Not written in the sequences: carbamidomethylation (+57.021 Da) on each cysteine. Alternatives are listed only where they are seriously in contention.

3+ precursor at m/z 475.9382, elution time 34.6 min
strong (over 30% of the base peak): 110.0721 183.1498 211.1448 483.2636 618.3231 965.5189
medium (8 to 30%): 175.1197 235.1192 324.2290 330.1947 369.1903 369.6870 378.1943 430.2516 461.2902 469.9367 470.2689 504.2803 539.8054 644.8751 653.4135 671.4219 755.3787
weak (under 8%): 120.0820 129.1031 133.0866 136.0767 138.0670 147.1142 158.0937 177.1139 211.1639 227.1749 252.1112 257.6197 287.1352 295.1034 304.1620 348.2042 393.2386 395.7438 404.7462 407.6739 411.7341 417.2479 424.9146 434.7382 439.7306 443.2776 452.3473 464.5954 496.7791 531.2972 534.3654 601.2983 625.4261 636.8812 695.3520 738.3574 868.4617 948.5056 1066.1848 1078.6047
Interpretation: HPIIPIHNSLER
Est. probability: 99%
Molecular formula: C64H104N20O17; Calculated monoisotopic mass: 1424.7888 Da; Mass error: +2.8 ppm; Measured neutral mass: 1424.793 Da; Residues whose order the peaks leave open: none
Peak annotations: [(110.0721, "immonium H"), (965.5189, "y(8)"), (211.1448, "int. PI"), (618.3231, "y(5)"), (183.1498, "int. PI-CO"), (483.2636, "y(8)(2+)"), (378.1943, "y(6)(2+)"), (755.3787, "y(6)"), (539.8054, "y(9)(2+)"), (461.2902, "b(4)"), (504.2803, "y(4)"), (653.4135, "b(6)-H2O"), (235.1192, "b(2)"), (644.8751, "y(11)(2+)"), (469.9367, "prec-H2O(3+)"), (175.1197, "y(1)"), (430.2516, "y(11)(3+)"), (369.1903, "y(6)-H2O(2+)"), (324.2290, "int. PII"), (330.1947, "b(3)-H2O"), (671.4219, "b(6)"), (443.2776, "b(4)-H2O"), (601.2983, "y(5)-NH3"), (348.2042, "b(3)"), (534.3654, "int. PIIPI"), (395.7438, "b(7)-H2O(2+)"), (1078.6047, "y(9)"), (434.7382, "y(7)(2+)"), (404.7462, "b(7)(2+)"), (417.2479, "y(3)"), (868.4617, "y(7)"), (738.3574, "y(6)-NH3"), (252.1112, "int. HN"), (304.1620, "y(2)"), (531.2972, "y(9)-NH3(2+)"), (227.1749, "int. II"), (158.0937, "y(1)-NH3"), (287.1352, "y(2)-NH3")]

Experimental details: The material is from Homo sapiens. Digestion: trypsin. Ion dissociation was performed by HCD.